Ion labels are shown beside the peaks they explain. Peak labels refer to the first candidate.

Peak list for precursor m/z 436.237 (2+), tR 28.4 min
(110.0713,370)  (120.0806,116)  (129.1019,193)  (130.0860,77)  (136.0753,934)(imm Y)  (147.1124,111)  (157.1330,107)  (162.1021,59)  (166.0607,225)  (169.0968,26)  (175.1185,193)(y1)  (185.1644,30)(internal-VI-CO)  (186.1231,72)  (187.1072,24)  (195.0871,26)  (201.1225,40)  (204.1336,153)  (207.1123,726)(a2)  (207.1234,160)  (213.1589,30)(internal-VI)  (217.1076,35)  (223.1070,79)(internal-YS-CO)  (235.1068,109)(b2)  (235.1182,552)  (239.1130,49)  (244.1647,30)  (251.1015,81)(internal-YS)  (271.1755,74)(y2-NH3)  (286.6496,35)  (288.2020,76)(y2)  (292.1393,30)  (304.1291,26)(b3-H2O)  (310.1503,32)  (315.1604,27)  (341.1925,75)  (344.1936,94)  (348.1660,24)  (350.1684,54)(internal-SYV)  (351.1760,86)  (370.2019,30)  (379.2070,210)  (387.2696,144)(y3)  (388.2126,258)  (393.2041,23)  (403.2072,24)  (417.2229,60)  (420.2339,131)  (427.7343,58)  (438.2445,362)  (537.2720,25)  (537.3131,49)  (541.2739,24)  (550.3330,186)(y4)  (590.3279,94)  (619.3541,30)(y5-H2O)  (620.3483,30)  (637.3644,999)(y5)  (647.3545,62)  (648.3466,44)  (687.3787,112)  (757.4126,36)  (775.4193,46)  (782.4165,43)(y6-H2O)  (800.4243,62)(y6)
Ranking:
  AYSYVIR - 99%
Cleavages seen: 6 of 6; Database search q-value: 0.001; Source protein: Titin-like (LOC116304391, A0A6P8ISM0); Measured neutral mass: 870.459 Da

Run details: The sample analysed here came from Actinia fragacea. Cleavage enzyme: trypsin. Instrument: Q Exactive HF, HCD.